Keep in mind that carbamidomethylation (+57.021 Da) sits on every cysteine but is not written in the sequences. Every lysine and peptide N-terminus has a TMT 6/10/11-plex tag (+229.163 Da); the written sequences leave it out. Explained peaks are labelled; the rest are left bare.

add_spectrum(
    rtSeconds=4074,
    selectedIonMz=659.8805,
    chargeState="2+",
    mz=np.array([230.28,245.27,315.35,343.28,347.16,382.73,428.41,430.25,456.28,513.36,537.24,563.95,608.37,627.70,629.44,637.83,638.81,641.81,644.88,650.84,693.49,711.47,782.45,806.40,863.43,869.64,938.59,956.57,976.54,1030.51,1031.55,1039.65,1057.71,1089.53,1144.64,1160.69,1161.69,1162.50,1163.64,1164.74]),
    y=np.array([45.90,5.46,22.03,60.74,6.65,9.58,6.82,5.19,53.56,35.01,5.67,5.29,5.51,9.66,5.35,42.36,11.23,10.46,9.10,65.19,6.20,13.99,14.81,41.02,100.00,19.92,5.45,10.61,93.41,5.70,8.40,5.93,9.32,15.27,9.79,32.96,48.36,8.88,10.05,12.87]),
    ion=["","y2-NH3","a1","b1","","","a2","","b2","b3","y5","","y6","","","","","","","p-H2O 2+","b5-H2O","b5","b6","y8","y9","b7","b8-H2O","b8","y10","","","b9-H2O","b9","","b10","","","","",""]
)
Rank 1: LLGPTASSTSR
Confidence: 99%
Elemental formula: C53[13C]4H100N15[15N]O19 | Precursor mass error: +0.7 ppm | Explained intensity: 66% | Bonds covered: 9 of 10 | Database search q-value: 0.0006 | Protein: Uncharacterized protein (PAPYR_3680, A0ABQ8UPR7) | Organism: Paratrimastix pyriformis | Stretches of unproven order: P4-T5

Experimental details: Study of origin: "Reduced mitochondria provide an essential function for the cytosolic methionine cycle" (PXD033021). Derived from Paratrimastix pyriformis. Digestion: trypsin. Setup: Orbitrap Fusion, CID. Fragment tolerance: 0.5 m/z.